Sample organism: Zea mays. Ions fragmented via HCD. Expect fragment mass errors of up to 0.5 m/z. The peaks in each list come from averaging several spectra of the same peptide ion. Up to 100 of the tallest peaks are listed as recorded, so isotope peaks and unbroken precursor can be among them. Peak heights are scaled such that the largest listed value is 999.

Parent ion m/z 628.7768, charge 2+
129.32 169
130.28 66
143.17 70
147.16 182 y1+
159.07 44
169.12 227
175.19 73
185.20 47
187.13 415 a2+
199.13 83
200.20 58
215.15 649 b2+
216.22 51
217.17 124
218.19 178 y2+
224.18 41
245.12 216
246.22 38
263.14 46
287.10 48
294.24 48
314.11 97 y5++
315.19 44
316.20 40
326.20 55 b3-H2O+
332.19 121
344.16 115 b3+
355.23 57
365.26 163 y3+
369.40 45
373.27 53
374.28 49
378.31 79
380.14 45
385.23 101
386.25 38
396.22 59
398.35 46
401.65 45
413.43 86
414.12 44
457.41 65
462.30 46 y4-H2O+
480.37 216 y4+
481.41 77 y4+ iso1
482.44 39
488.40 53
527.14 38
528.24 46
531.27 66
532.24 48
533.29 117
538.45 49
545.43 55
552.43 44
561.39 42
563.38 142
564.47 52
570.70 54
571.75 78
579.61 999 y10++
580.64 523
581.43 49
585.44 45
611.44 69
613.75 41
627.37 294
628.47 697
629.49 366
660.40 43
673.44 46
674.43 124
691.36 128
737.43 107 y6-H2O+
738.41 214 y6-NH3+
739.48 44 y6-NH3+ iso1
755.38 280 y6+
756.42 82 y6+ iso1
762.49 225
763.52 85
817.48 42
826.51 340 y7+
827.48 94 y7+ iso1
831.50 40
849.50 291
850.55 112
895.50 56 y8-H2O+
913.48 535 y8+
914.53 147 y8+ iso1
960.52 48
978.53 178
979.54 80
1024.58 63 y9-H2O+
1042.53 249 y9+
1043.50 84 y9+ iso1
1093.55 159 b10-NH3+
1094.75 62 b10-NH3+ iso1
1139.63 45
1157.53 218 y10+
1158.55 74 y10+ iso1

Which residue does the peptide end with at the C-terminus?
K (lysine).

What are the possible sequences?
VDESAQM[Oxidation]DFAK
Certainty: 99%